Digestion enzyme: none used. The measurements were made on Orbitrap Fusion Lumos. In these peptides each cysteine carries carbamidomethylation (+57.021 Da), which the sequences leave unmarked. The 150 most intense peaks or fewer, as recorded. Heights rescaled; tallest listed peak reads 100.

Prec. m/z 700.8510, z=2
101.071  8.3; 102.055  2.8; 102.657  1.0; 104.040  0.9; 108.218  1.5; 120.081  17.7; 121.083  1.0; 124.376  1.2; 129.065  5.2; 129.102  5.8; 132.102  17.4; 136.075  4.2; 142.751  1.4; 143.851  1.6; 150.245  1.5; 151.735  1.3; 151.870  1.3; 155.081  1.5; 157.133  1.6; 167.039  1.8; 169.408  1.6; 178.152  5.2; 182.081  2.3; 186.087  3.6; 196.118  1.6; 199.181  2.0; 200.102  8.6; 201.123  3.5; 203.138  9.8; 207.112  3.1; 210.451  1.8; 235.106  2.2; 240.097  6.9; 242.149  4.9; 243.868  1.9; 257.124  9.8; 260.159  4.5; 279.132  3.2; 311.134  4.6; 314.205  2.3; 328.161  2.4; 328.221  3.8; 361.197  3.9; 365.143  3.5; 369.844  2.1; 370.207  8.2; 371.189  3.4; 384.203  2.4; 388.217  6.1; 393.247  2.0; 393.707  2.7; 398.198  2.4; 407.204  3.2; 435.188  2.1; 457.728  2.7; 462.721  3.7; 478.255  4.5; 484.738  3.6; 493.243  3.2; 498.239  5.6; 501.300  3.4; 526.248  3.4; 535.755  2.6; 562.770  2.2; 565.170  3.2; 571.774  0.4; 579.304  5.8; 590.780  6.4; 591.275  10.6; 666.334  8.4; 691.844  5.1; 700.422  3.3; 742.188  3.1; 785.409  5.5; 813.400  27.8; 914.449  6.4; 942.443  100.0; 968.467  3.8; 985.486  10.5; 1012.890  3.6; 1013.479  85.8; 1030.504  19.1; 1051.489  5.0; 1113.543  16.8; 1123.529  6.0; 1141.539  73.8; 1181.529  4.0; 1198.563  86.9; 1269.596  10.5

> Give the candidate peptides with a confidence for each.
FGRFASFEAQGAL, 99%

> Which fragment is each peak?
imm. Q = 101.071 | imm. E = 102.055 | imm. F = 120.081 | imm. F 13C = 121.083 | internal-GA = 129.065 | y1 = 132.102 | internal-QG = 186.087 | internal-AQ = 200.102 | y2 = 203.138 | internal-SF-CO = 207.112 | internal-SF = 235.106 | y3-H2O = 242.149 | internal-AQG = 257.124 | y3 = 260.159 | internal-AQGA = 328.161 | b3 = 361.197 | y4-H2O = 370.207 | y4-NH3 = 371.189 | y4 = 388.217 | b7-H2O++ = 398.198 | b7++ = 407.204 | internal-ASFE = 435.188 | b8-H2O++ = 462.721 | b9-H2O++ = 498.239 | b5 = 579.304 | b11-H2O++ = 590.780 | b11-NH3++ = 591.275 | b6 = 666.334 | prec-H2O++ = 691.844 | a7 = 785.409 | b7 = 813.400 | a8 = 914.449 | b8 = 942.443 | a9 = 985.486 | b9 = 1013.479 | a10 = 1113.543 | b10-H2O = 1123.529 | b10 = 1141.539 | b11-NH3 = 1181.529 | b11 = 1198.563 | b12 = 1269.596

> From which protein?
HLA class II histocompatibility antigen, DR alpha chain (HLA-DRA, P01903, Homo sapiens), residues 73 to 85.

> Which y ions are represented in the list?
y1, y2, y3 and y4.